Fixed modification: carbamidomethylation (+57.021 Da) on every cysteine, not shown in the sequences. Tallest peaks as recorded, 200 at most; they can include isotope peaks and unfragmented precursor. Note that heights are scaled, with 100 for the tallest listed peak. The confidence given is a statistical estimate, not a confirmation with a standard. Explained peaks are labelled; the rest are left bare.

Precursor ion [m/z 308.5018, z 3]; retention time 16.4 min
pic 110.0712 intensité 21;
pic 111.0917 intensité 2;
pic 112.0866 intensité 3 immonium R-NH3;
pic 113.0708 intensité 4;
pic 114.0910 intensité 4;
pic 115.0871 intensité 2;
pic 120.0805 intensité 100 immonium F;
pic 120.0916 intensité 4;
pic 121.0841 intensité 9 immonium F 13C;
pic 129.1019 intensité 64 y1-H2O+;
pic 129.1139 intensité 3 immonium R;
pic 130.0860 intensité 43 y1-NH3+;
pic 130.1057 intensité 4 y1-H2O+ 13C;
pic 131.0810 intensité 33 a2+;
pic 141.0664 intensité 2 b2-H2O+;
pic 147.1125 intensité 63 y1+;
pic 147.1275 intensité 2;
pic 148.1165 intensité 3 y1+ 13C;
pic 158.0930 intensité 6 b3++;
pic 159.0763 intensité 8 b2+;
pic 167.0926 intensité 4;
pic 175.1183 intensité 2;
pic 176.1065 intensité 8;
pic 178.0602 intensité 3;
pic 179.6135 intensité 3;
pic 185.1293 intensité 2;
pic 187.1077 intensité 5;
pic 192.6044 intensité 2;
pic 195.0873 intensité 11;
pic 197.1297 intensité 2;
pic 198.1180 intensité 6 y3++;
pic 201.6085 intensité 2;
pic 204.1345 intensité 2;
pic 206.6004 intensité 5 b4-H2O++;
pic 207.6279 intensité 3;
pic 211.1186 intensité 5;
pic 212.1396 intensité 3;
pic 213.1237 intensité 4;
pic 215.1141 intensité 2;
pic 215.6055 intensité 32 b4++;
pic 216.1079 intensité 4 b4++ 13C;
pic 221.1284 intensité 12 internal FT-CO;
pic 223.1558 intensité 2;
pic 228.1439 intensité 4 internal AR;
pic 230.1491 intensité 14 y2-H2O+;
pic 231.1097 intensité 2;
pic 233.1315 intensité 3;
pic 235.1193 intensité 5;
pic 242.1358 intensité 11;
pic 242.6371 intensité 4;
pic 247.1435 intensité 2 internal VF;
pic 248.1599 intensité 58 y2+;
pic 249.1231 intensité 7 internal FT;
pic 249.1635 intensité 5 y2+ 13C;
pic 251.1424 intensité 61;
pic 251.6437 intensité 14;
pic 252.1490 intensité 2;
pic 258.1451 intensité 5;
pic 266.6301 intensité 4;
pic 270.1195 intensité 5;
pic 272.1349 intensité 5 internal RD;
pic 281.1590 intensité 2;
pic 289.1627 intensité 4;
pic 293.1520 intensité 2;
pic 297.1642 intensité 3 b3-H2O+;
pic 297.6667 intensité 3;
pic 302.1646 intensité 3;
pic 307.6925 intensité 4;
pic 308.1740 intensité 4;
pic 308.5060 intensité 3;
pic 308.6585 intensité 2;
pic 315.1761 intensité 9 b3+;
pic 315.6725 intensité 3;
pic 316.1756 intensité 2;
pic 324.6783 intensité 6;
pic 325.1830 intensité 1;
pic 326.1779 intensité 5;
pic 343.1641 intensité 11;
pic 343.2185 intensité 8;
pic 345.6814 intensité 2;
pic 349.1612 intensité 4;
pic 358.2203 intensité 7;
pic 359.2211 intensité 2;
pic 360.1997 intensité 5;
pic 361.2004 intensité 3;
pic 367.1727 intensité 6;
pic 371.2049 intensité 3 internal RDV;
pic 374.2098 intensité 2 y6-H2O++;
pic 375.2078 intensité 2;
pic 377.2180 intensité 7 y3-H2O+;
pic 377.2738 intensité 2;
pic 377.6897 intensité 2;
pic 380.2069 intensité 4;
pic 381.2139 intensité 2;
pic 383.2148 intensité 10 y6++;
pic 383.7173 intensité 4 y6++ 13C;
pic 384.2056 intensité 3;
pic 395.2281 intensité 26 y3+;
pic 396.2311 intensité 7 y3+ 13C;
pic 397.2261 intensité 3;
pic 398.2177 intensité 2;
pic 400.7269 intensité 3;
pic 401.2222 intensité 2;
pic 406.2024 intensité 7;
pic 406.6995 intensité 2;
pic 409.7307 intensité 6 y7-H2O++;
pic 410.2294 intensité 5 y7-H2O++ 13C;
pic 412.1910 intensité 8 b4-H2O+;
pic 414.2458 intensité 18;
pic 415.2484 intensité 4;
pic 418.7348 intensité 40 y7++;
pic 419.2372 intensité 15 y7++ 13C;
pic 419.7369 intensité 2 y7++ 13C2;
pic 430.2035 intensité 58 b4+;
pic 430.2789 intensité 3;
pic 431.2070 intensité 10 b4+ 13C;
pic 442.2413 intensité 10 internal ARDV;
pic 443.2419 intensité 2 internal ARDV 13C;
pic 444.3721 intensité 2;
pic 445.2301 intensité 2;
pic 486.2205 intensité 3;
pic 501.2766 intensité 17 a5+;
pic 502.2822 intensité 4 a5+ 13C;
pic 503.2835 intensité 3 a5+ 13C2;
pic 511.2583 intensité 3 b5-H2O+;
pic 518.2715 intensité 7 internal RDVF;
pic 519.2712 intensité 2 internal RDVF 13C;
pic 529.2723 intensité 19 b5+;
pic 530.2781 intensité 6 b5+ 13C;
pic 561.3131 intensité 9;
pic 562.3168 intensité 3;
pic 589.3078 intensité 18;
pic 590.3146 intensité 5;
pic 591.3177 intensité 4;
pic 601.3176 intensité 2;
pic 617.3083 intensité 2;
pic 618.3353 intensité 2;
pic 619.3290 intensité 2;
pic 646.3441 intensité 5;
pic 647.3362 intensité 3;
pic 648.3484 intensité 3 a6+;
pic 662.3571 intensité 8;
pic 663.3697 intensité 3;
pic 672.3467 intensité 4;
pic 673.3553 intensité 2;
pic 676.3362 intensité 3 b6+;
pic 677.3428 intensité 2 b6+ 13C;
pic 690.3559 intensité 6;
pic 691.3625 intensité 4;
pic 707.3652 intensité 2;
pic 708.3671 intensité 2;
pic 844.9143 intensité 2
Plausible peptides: {"SARDVFTK": "very strong"}
Elemental formula: C40H66N12O13; Share of listed intensity explained: 63%; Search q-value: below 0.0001; Order not shown by the fragments: none

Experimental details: Species listed for the study: Homo sapiens and Mus musculus. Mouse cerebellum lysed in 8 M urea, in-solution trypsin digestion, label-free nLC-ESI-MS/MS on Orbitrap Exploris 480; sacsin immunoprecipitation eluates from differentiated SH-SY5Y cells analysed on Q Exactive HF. Experimental condition: strain: C57BL/6; material: cerebellum; genotype: wild type; extract: whole tissue lysate (8 M urea); method: Orbitrap Exploris 480. Digested with trypsin. Fragmentation used: HCD.